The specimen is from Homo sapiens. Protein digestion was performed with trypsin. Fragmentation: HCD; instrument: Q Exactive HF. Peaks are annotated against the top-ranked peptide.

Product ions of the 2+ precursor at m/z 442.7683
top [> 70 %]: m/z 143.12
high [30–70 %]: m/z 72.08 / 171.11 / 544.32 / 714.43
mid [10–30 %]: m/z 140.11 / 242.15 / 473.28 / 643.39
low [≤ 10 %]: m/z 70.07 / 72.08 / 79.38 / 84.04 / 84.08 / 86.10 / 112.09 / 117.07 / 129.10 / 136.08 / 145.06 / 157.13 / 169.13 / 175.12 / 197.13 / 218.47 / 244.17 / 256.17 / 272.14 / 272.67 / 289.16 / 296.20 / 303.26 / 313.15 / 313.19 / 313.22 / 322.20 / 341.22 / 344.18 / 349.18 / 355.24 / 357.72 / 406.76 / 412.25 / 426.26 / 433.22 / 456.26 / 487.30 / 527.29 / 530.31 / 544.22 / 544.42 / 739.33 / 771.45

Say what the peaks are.
V immonium 72.08 | R-NH3 immonium 112.09 | a2+ 143.12 | b2+ 171.11 | y1+ 175.12 | b3+ 242.15 | int. AK(prop) 256.17 | y2-NH3+ 272.14 | y4++ 272.67 | y2+ 289.16 | a4+ 313.22 | y5++ 322.20 | b4+ 341.22 | int. VAK(prop) 355.24 | y6++ 357.72 | y3-NH3+ 456.26 | y3+ 473.28 | y4-NH3+ 527.29 | y4+ 544.32 | y5+ 643.39 | y6+ 714.43

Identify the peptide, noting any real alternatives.
AVAVAK(prop)NR, probability 0.90

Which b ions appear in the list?
b2, b3 and b4.

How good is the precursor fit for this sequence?
The theoretical value, m/z 442.7693, yields a relative error of -2.1 ppm.